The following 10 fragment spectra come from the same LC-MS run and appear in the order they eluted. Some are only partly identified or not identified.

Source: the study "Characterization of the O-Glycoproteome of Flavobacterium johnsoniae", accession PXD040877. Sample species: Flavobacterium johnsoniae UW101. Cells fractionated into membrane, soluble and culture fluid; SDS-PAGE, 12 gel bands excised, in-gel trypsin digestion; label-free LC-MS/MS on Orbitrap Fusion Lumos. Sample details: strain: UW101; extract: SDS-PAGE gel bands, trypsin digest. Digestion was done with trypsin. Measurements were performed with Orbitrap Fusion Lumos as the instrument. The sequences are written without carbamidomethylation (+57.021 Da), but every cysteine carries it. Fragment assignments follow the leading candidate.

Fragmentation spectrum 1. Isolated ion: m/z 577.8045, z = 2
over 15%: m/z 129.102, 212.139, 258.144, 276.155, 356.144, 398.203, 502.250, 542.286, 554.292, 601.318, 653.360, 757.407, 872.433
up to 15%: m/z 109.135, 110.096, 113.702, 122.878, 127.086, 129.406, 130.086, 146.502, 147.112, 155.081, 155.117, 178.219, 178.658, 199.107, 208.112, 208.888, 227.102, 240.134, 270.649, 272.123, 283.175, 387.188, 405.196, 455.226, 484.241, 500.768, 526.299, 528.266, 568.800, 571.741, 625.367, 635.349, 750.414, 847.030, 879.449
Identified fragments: y1 = 147.112 | y2 = 276.155 | y3 = 405.196 | y4 = 502.250 | y5 = 601.318 | y7 = 757.407 | y8 = 872.433 | y9²⁺ = 500.768 | b2 = 155.081 | b3 = 283.175 | b4 = 398.203 | b5 = 455.226 | b6 = 554.292 | b7 = 653.360 | b8 = 750.414 | b9 = 879.449 | y1-H2O = 129.102 | y1-NH3 = 130.086 | y2-H2O = 258.144 | y3-H2O = 387.188 | y4-H2O = 484.241 | b7-H2O = 635.349 | a2 = 127.086 | a6 = 526.299 | a7 = 625.367 | parent-H2O²⁺ = 568.800 | internal-PE-CO = 199.107 | internal-PE = 227.102 | internal-DGV = 272.123 | internal-PEE = 356.144
Candidate: (+26)-AGKDGVVPEEK [0.80]

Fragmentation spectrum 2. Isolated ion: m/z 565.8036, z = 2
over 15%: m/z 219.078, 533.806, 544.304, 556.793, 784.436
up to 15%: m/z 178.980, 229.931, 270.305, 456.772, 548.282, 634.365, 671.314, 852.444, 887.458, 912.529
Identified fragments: y6 = 784.436 | y7 = 912.529 | y7²⁺ = 456.772 | b2 = 219.078 | b7 = 887.458 | parent-CH4SO²⁺ = 533.806 | parent-H2O²⁺ = 556.793
Candidate: AM(ox)KPW(ox)IQPK [0.35]

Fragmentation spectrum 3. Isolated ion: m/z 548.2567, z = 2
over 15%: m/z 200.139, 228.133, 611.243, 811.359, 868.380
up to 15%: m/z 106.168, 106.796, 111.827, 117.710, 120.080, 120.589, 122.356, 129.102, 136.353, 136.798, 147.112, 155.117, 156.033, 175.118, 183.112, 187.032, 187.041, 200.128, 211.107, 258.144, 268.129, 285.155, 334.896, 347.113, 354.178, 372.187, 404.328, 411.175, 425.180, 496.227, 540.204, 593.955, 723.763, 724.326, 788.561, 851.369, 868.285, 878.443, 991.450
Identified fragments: y1 = 175.118 | y3 = 425.180 | y4 = 540.204 | y5 = 611.243 | y6 = 724.326 | y7 = 811.359 | y8 = 868.380 | b2 = 228.133 | b3 = 285.155 | b4 = 372.187 | b2-NH3 = 211.107 | b3-NH3 = 268.129 | b4-H2O = 354.178 | a2 = 200.139 | internal-LGS = 258.144
Candidate: NLGSIADM(diox)SR [0.85]
Elemental formula: C42H74N14O18S
Precursor error: -3.4 ppm
Residues whose order the peaks leave open: N1-L2, M8-S9

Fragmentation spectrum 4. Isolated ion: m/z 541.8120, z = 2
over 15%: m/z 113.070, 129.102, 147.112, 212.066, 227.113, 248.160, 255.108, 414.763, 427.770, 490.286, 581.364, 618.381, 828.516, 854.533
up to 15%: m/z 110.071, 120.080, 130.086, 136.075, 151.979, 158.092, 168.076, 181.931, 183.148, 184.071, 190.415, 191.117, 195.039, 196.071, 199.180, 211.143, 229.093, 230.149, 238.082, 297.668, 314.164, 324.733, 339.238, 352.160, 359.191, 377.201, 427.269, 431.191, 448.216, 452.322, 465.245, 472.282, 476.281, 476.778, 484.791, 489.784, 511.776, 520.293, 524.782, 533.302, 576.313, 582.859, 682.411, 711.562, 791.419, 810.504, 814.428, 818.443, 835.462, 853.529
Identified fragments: y1 = 147.112 | y2 = 248.160 | y3 = 377.201 | y4 = 490.286 | y5 = 618.381 | y7 = 828.516 | y7²⁺ = 414.763 | b2 = 255.108 | b3 = 352.160 | b4 = 465.245 | b7 = 835.462 | y1-H2O = 129.102 | y1-NH3 = 130.086 | y2-H2O = 230.149 | y3-H2O = 359.191 | y7-H2O = 810.504 | b2-NH3 = 238.082 | b4-NH3 = 448.216 | b5-NH3 = 576.313 | b7-NH3 = 818.443 | a1 = 113.070 | a2 = 227.113 | parent-NH3²⁺ = 533.302 | internal-PL-CO = 183.148 | internal-PL = 211.143 | internal-PLK = 339.238 | internal-PLKL = 452.322 | internal-PLKLE = 581.364 | internal-PLKLET = 682.411
Candidate: (+26)-NNPLKLETK [0.80]

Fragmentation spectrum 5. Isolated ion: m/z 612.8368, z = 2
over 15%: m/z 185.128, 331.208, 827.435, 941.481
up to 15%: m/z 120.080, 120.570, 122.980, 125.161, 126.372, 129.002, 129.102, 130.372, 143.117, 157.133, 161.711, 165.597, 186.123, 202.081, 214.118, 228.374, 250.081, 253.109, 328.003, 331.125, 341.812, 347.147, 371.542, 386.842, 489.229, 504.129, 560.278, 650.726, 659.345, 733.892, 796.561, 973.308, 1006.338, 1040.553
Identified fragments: y3 = 331.208 | y5 = 560.278 | y6 = 659.345 | y8 = 827.435 | y9 = 941.481 | y10 = 1040.553 | b2 = 185.128 | a2 = 157.133 | internal-VN-CO = 186.123 | internal-VN = 214.118
Candidate: LAVNPAVNDVGR [0.99]
Elemental formula: C52H89N17O17
Precursor error: -2.6 ppm
Residues whose order the peaks leave open: L1-A2, P5-A6, N8-D9, V10-R12

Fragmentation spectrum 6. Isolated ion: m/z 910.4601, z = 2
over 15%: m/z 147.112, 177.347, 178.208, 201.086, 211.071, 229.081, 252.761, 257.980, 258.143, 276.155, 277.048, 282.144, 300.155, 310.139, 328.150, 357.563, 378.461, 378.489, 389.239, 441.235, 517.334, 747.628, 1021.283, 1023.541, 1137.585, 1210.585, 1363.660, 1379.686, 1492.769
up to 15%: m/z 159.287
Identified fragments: y1 = 147.112 | y2 = 276.155 | y3 = 389.239 | y4 = 517.334 | y8 = 1023.541 | y9 = 1137.585 | y11 = 1379.686 | y12 = 1492.769 | b2 = 229.081 | b3 = 328.150 | b4 = 441.235 | y2-H2O = 258.143 | b2-H2O = 211.071 | b3-H2O = 310.139 | a2 = 201.086 | a3 = 300.155
Candidate: (+26)-DSVINQNNYTQKLEK [0.90]
Precursor error: -3.0 ppm
Residues whose order the peaks leave open: D1-S2, N5-Q6, N8-Q11

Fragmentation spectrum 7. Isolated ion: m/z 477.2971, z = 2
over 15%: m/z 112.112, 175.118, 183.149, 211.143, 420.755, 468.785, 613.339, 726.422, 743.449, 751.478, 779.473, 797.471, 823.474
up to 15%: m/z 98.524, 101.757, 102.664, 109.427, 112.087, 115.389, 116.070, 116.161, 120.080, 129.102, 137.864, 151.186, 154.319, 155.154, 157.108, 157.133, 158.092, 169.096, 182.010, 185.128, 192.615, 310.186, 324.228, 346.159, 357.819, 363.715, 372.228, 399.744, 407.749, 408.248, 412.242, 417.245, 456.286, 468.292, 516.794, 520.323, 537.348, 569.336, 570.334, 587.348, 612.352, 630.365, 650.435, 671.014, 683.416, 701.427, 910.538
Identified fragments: y1 = 175.118 | y3 = 417.245 | y5 = 630.365 | y6 = 743.449 | y6²⁺ = 372.228 | y7²⁺ = 407.749 | b2 = 211.143 | b3 = 324.228 | b5 = 537.348 | b6 = 650.435 | b7 = 779.473 | y1-H2O = 157.108 | y1-NH3 = 158.092 | y5-H2O = 612.352 | y5-NH3 = 613.339 | y6-NH3 = 726.422 | y6-NH3²⁺ = 363.715 | b5-NH3 = 520.323 | a1 = 112.112 | a2 = 183.149 | a7 = 751.478 | parent-H2O²⁺ = 468.292 | parent-NH3²⁺ = 468.785 | internal-AI-CO = 157.133 | internal-AI = 185.128 | imm R-NH3 = 112.087 | y7²⁺ M+1 = 408.248
Candidate: (+26)-IAIGRLER [0.65]

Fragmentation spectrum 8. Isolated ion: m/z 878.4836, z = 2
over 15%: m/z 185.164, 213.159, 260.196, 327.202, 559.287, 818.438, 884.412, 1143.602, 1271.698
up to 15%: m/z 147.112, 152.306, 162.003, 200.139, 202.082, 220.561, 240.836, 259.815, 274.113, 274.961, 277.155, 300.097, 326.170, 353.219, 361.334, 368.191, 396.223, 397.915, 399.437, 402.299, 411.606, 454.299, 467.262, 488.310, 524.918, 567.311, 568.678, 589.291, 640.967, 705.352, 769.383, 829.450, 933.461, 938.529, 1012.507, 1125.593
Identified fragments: y1 = 147.112 | y2 = 260.196 | y5 = 705.352 | y6 = 818.438 | y7 = 933.461 | y9 = 1143.602 | y10 = 1271.698 | b2 = 213.159 | b3 = 327.202 | b9 = 938.529 | y4-H2O = 559.287 | y9-H2O = 1125.593 | b4-H2O = 396.223 | b5-H2O = 467.262 | a2 = 185.164 | internal-AK = 200.139 | internal-NS = 202.082 | internal-PLD = 326.170 | internal-PLDLQ = 567.311 | internal-PLDLQW(ox) = 769.383
Candidate: VLNSAKPLDLQW(ox)DLK [0.70]

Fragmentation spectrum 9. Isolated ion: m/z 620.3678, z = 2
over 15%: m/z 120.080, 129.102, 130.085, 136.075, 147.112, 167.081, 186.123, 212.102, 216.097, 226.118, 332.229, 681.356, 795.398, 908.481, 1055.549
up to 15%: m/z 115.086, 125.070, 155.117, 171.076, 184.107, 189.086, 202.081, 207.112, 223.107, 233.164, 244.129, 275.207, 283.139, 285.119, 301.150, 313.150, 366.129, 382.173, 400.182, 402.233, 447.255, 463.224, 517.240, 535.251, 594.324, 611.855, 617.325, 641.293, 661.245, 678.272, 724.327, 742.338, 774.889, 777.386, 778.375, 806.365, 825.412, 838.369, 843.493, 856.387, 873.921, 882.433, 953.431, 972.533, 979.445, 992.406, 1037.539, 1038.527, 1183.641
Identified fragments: nothing assigned
Candidate: no confident match

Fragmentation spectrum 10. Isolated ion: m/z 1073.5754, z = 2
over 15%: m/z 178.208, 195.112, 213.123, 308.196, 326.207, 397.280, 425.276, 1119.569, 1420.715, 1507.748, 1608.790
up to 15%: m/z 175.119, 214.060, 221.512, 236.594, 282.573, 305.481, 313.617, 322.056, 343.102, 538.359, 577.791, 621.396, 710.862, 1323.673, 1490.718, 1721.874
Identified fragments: y1 = 175.119 | y11 = 1119.569 | y13 = 1323.673 | y14 = 1420.715 | y14²⁺ = 710.862 | y15 = 1507.748 | y16 = 1608.790 | y17 = 1721.874 | b2 = 213.123 | b3 = 326.207 | b4 = 425.276 | b5 = 538.359 | y15-NH3 = 1490.718 | b2-H2O = 195.112 | b3-H2O = 308.196 | b6-H2O = 621.396 | a4 = 397.280
Candidate: (+26)-VSLVITSPGFSSNSVNSGLVR [0.35]